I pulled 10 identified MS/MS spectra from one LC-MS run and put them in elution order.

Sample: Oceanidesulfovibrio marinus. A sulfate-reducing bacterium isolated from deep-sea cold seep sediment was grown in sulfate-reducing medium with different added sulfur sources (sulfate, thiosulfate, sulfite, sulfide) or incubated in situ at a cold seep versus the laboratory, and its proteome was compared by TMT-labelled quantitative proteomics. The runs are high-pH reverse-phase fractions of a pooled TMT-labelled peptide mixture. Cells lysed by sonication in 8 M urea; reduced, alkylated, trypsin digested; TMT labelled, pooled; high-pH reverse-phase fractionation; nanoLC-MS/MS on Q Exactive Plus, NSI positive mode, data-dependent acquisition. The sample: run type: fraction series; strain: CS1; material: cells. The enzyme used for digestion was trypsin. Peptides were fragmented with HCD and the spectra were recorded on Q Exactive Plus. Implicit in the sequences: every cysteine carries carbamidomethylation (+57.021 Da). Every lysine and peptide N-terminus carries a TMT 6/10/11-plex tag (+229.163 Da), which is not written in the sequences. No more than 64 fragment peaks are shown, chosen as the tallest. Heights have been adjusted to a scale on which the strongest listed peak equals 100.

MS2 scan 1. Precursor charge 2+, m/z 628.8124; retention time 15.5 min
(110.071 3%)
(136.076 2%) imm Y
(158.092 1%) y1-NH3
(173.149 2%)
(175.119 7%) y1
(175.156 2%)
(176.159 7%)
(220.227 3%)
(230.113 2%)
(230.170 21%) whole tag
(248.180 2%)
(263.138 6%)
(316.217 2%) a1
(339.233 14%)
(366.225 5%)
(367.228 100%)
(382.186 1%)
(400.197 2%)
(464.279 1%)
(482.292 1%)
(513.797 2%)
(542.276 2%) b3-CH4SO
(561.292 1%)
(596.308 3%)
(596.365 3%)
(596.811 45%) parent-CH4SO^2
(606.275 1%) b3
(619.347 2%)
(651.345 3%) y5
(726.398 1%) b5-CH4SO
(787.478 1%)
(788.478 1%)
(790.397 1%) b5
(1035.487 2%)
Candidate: NM[Oxidation]DALYER - 0.90
Bond coverage: 3 of 7
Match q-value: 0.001
Order not shown by the fragments: N1-D3, A4-L5, Y6-E7

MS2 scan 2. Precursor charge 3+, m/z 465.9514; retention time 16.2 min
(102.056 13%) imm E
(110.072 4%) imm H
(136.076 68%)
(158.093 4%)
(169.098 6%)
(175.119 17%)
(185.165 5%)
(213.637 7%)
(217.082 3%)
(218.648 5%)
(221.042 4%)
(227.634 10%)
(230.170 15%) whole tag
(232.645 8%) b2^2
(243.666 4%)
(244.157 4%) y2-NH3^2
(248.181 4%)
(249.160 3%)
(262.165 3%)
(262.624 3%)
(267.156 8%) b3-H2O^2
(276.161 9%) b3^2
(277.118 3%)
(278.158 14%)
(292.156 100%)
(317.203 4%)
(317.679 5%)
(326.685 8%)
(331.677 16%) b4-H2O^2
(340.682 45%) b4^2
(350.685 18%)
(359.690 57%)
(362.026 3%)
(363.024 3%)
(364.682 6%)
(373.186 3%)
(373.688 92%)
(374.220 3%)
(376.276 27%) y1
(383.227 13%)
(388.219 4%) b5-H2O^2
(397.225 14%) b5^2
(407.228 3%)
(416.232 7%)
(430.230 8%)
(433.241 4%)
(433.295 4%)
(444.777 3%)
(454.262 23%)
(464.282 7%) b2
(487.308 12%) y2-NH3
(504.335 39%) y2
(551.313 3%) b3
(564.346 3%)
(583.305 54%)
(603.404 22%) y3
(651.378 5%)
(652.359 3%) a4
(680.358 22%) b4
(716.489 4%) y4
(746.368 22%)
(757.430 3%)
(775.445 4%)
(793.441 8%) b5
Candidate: PHSEIVQK - 0.99
Bond coverage: 6 of 7
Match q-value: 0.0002
Protein: TetR/AcrR family transcriptional regulator (DQK91_08460, A0A6P1ZHU3)
Order not shown by the fragments: P1-H2

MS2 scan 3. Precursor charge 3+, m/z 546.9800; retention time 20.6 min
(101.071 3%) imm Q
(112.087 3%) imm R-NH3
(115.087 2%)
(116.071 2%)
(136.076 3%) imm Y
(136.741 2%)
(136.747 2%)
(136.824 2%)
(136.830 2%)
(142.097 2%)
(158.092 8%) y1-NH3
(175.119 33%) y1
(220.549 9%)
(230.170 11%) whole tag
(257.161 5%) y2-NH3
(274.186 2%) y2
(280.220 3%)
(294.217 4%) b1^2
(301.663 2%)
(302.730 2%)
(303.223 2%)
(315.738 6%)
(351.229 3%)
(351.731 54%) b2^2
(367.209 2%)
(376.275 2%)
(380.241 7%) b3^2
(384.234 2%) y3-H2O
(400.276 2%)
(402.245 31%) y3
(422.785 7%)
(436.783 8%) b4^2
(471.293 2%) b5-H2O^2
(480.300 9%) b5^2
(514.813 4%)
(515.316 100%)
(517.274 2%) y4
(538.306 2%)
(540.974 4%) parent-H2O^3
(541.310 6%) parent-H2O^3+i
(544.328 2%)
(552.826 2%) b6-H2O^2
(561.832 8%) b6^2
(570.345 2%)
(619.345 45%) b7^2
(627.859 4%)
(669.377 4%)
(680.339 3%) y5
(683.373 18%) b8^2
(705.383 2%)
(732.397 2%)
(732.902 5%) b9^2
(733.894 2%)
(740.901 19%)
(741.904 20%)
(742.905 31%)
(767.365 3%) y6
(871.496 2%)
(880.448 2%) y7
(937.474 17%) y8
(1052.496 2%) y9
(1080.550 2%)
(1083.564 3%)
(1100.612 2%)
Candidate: KDGLSYDQVR - 0.99
Bond coverage: 9 of 9
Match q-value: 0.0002
Order not shown by the fragments: none

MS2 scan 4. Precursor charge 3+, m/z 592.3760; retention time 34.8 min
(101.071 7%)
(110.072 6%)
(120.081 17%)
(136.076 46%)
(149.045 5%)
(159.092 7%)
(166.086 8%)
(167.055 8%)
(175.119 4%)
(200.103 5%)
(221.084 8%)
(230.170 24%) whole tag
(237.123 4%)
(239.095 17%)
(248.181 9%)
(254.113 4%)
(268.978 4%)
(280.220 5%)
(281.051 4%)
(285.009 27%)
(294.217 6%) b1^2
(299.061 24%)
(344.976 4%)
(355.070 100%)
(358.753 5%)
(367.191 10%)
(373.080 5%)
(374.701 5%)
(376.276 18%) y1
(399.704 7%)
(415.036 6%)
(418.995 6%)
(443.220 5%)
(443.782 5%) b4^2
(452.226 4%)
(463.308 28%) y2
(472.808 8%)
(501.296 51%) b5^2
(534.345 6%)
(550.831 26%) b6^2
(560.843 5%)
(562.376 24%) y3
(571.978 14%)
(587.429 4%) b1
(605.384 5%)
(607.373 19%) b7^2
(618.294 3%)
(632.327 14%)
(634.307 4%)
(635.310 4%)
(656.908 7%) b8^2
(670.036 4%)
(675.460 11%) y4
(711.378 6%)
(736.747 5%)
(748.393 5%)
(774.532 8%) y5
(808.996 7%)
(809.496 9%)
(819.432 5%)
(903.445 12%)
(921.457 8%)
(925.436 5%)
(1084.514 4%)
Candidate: KPAMDVIVSK - 0.99
Bond coverage: 7 of 9
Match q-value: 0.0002
Protein: ABC transporter permease (DQK91_19550, A0A6P1ZBP9)
Order not shown by the fragments: P2-M4

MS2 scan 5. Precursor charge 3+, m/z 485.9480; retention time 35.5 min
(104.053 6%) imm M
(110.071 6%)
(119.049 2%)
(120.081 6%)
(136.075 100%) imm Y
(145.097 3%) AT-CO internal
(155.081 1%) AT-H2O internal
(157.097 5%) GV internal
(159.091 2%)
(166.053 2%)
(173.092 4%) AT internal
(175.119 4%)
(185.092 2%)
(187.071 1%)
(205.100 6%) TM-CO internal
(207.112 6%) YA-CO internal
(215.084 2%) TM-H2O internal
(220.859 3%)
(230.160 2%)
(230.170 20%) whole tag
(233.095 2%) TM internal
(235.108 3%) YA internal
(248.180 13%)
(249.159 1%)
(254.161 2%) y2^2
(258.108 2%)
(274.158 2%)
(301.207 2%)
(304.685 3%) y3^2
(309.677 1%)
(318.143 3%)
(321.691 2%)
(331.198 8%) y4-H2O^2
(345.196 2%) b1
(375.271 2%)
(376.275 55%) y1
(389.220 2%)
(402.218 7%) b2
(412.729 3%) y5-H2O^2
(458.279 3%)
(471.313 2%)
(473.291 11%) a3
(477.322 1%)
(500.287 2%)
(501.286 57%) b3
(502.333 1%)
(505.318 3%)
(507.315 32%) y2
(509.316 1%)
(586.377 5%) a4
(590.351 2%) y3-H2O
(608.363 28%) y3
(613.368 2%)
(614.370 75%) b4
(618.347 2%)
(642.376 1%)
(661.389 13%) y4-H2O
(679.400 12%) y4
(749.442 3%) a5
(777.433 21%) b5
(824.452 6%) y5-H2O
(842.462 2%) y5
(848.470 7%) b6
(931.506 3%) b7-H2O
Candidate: DGVIYATMK - 0.99
Bond coverage: 8 of 8
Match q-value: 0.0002
Protein: sulfate adenylyltransferase (sat, A0A6P1ZKR7)
Order not shown by the fragments: none

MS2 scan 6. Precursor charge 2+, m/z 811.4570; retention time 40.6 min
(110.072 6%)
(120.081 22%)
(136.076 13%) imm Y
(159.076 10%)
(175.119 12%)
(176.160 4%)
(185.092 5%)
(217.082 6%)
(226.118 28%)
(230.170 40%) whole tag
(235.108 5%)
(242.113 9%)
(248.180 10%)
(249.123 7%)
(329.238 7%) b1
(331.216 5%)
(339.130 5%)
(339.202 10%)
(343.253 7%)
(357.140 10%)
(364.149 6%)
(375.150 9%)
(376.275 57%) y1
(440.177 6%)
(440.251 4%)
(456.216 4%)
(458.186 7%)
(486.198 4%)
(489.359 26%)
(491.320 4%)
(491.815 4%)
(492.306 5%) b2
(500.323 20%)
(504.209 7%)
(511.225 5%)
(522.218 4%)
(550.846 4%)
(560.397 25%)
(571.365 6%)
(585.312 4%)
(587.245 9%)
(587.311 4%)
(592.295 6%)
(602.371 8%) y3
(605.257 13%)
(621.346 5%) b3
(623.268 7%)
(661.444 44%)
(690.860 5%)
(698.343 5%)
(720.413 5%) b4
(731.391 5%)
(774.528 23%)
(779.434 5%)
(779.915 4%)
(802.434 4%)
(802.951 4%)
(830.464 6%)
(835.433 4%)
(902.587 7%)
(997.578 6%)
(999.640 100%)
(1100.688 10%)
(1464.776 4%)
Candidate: VYEVWNPEK - 0.90
Bond coverage: 6 of 8
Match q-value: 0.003
Order not shown by the fragments: W5-N6, P7-E8

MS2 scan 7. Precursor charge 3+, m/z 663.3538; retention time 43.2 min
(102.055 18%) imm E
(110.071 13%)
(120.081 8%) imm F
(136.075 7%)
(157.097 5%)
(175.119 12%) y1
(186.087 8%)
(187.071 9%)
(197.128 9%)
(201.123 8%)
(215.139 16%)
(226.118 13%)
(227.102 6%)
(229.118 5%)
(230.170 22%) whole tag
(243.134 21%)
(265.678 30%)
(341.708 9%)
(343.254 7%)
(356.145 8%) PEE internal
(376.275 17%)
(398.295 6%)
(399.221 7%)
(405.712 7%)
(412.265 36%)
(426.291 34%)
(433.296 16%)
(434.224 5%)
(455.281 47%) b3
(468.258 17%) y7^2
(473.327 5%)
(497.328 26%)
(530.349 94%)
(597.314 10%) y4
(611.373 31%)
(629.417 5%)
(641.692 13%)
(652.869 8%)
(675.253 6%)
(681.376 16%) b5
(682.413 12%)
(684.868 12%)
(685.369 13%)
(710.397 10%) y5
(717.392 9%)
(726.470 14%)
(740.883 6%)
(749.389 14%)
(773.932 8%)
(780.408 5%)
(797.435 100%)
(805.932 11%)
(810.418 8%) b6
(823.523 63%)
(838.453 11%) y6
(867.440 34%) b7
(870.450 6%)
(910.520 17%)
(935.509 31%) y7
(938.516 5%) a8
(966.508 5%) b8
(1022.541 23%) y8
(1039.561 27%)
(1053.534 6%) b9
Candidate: GPAPEEGVSPQIQFFR - 0.99
Bond coverage: 10 of 15
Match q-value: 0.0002
Order not shown by the fragments: G1-A3, P4-E5, Q13-F15

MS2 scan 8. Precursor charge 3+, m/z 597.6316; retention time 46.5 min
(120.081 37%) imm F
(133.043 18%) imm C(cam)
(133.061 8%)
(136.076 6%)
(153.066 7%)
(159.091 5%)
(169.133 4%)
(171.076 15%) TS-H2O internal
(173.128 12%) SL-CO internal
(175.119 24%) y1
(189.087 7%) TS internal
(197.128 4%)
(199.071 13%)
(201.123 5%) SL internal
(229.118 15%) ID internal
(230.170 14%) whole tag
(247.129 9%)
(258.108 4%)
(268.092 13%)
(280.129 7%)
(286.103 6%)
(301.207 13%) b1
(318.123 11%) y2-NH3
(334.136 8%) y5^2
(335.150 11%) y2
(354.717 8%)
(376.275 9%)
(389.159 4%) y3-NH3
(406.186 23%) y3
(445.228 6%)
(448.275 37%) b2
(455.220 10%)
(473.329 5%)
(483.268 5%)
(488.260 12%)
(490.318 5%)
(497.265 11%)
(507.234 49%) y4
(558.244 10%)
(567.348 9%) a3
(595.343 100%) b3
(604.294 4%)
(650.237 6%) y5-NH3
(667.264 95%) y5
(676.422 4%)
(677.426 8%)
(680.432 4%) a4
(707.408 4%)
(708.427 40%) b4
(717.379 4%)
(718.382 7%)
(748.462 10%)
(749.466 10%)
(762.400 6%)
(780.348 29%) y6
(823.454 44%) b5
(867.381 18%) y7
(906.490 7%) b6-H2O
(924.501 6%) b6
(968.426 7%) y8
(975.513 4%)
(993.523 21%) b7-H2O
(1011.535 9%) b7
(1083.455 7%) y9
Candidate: AFFIDTSLCTACR - 0.99
Bond coverage: 12 of 12
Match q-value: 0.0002
Protein: Formate dehydrogenase (DQK91_15335, A0A6P1ZEJ8)
Order not shown by the fragments: none

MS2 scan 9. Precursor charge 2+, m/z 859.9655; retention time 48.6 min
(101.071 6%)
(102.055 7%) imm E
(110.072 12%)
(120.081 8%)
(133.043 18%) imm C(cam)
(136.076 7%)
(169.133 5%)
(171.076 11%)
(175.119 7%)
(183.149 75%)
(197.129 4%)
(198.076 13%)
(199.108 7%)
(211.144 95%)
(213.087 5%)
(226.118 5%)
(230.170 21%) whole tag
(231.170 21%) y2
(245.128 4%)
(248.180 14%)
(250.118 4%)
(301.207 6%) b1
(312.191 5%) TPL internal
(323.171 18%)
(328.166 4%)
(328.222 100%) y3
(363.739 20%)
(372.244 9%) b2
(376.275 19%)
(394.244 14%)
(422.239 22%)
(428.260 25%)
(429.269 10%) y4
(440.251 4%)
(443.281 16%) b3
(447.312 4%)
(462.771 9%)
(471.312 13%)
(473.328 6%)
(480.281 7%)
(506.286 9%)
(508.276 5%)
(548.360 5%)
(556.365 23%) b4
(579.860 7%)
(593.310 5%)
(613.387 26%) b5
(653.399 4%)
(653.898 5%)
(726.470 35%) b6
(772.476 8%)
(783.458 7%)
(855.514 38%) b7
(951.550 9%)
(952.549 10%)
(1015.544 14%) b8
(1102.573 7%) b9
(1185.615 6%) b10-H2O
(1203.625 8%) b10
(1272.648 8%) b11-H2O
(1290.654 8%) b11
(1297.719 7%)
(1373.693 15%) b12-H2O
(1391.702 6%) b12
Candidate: AAALGLECSTSTPLV - 0.99
Bond coverage: 13 of 14
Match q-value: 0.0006
Protein: Aldehyde ferredoxin oxidoreductase (E8L03_11255, A0ABX6NFT8)
Order not shown by the fragments: L14-V15

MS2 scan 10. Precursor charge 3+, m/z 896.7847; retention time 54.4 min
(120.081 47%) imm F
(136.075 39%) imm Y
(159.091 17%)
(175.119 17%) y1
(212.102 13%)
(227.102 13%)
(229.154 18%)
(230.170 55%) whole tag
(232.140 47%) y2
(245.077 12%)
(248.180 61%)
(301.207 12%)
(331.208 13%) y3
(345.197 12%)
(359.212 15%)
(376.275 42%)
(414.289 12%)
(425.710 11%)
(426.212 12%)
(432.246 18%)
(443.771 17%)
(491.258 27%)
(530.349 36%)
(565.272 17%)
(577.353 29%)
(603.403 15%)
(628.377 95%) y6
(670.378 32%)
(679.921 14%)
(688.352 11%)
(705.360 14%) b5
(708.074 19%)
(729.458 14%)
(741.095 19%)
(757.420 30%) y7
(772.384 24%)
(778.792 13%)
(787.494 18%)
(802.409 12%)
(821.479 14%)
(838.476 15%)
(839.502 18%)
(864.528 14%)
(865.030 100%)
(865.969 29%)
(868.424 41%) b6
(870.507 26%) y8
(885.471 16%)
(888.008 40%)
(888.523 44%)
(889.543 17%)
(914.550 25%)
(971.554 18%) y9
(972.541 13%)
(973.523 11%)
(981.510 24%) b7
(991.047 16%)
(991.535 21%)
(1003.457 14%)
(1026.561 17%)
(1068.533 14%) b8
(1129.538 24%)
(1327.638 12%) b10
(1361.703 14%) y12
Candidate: GTSETYLSCVFDQTLEPSLVGR - 0.99
Bond coverage: 12 of 21
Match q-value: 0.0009
Order not shown by the fragments: G1-T5, C9-V10, F11-Q13, P17-L19